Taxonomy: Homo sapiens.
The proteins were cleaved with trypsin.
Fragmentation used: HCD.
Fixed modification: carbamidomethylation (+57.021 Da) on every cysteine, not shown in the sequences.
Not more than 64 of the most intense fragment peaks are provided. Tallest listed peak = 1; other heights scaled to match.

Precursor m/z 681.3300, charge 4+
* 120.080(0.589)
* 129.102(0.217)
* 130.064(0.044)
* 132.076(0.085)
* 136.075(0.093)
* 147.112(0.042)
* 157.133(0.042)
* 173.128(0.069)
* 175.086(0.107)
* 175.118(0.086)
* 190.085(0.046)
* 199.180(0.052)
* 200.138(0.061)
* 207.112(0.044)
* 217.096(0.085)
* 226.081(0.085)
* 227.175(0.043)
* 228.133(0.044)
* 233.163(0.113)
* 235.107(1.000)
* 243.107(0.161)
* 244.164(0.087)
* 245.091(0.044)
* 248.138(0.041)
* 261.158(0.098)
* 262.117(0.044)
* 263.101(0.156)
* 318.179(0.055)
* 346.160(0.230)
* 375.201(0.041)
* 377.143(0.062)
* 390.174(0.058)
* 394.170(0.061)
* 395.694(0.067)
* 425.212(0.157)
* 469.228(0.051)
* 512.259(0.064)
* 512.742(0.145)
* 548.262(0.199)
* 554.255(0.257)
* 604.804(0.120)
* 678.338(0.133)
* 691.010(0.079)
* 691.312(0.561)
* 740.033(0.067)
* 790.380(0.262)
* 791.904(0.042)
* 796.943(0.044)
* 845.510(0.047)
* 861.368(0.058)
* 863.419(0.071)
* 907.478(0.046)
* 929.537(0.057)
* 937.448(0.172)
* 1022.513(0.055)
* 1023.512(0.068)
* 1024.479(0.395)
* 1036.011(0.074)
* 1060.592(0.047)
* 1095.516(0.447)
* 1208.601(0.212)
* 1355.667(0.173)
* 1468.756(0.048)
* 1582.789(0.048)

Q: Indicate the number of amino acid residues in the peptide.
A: The peptide is 23 residues long.

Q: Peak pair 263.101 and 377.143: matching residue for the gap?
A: The interval measures 114.042 and matches asparagine (N), residue mass 114.043.

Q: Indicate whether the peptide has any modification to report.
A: None.

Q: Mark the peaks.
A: y_1 (175.118), y_3 (425.212), y_4 (554.255), y_5 (691.312), y_5++ (346.160), y_6 (790.380), y_6++ (395.694), y_7 (937.448), y_7++ (469.228), y_8 (1024.479), y_8++ (512.742), y_9 (1095.516), y_9++ (548.262), y_10 (1208.601), y_10++ (604.804), y_11 (1355.667), y_11++ (678.338), y_12 (1468.756), y_13 (1582.789), y_13++ (791.904), y_18++ (1036.011), y_18+++ (691.010), y_19+++ (740.033), b_2 (263.101), b_3 (377.143), b_2-H2O (245.091), a_2 (235.107), int(NI-CO) (200.138), int(NI) (228.133), int(IF-CO) (233.163), int(NQ) (243.107), int(IF) (261.158), int(FN) (262.117), int(NIF) (375.201), int(FNQ) (390.174), Imm-F (120.080), Imm-Y (136.075)

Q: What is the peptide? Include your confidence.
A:
- DFNQFSSGEKNIFLASFVHEYSR | very strong, 99%